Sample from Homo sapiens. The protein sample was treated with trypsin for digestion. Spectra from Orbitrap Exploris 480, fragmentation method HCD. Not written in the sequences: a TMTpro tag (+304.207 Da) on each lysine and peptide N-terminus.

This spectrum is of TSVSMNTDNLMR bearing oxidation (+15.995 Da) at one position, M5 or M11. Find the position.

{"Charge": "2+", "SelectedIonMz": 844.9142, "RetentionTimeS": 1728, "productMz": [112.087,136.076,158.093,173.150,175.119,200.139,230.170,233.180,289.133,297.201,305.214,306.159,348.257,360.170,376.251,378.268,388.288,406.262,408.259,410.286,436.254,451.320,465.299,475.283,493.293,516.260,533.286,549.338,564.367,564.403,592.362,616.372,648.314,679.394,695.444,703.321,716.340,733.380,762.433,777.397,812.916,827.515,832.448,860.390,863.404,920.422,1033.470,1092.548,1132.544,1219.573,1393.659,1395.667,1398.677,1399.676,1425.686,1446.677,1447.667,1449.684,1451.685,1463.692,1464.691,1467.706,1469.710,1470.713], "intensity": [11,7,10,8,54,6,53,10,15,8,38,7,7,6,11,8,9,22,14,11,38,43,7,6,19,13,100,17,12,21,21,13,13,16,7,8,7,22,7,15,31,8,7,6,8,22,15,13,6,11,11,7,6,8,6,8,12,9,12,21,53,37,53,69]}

Ion(s) y4 at 533.286, y5 at 648.314 and y7 at 863.404: match for M5, no match for M11. The position is M5, as in TSVSM[Oxidation]NTDNLMR.

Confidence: confident
Peak assignments: 175.119 [y1], 306.159 [y2], 533.286 [y4], 648.314 [y5], 863.404 [y7], 406.262 [b1], 493.293 [b2], 592.362 [b3], 679.394 [b4], 158.093 [y1-17], 289.133 [y2-17], 516.260 [y4-17], 1033.470 [y9-64], 1132.544 [y10-64], 1219.573 [y11-64], 475.283 [b2-18], 762.433 [b5-64], 1092.548 [b8-64], 378.268 [a1], 465.299 [a2], 564.367 [a3], 812.916 [precursor-64^2], 112.087 [imm R-17], 305.214 [tag ion]